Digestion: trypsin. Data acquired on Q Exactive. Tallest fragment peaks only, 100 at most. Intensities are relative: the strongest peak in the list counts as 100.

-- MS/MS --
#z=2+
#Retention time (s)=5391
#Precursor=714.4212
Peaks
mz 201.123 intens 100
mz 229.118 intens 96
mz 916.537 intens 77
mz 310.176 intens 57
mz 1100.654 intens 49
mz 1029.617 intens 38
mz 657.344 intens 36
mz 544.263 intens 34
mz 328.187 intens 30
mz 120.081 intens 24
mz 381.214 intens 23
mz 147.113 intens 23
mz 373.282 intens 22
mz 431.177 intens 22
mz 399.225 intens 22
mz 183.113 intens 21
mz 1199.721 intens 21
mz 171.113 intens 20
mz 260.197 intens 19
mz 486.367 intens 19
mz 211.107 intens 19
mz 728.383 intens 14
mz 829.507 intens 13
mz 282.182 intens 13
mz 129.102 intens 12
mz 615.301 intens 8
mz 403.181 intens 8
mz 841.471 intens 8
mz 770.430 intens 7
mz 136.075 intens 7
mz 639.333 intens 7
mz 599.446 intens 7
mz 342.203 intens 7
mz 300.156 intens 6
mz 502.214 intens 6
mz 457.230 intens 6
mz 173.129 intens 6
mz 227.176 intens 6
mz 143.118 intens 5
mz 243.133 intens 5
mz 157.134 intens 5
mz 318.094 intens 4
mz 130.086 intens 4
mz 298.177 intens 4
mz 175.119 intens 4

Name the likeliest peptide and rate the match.
1) EVVAISDDILLIK	almost certain, 99%

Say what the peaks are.
a2 (201.12) | b2 (229.12) | y8 (916.54) | b3-H2O (310.18) | y10 (1100.65) | y9 (1029.62) | b3 (328.19) | b4-H2O (381.21) | y1 (147.11) | y3 (373.28) | int(ISDD) (431.18) | b4 (399.23) | y11 (1199.72) | int(VA) (171.11) | y2 (260.20) | y4 (486.37) | b2-H2O (211.11) | y7 (829.51) | y1-H2O (129.10) | y5 (599.45) | int(DIL) (342.20) | int(DDIL) (457.23) | int(IL) (227.18) | int(VA-CO) (143.12) | int(SDD) (318.09) | y1-NH3 (130.09)

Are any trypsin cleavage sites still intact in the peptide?
None present.

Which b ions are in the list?
b2, b3 and b4.

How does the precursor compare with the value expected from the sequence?
-0.3 ppm, based on a calculated m/z of 714.4214.